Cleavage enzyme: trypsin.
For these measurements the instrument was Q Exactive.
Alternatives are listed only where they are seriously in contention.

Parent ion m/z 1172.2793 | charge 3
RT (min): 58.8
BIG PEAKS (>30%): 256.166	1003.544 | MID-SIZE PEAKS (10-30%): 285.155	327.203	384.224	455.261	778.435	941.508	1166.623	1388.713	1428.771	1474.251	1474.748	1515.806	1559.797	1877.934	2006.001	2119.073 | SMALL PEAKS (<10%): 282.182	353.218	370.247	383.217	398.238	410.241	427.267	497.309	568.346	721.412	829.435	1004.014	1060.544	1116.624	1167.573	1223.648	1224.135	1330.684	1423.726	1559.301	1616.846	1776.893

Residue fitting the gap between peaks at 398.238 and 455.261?
Peak-to-peak difference 57.023; matches glycine (G), residue mass 57.021.

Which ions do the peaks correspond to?
y3 +AHR 383.217
y6 +PQI 721.412
y7 +G 778.435
y10 +PGA 1003.544
y11 +I 1116.624
y14 +PSQ 1428.771
y15 +S 1515.806
y16 +T 1616.846
y17 +C(cam) 1776.893
y18 +T 1877.934
y20 +GA 2006.001
y21 +I 2119.073
y26 2+ 1330.684
y28 2+ +AD 1423.726
y29 2+ +T 1474.251
y31 2+ +GL 1559.301
b3 +ALA 256.166
b4 +A 327.203
b5 +A 398.238
b6 +G 455.261
b7 +L 568.346
a5 370.247
a6 427.267
int(PQIA) 410.241
y29 2+ iso1 1474.748
y31 2+ iso1 1559.797

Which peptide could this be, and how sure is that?
ALAAAGLTADTIDLVIGATC(cam)TSPSQIPGAGPQIAHR (99%)

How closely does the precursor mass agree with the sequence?
m/z calculated: 1172.2823. Resulting error: -2.5 ppm.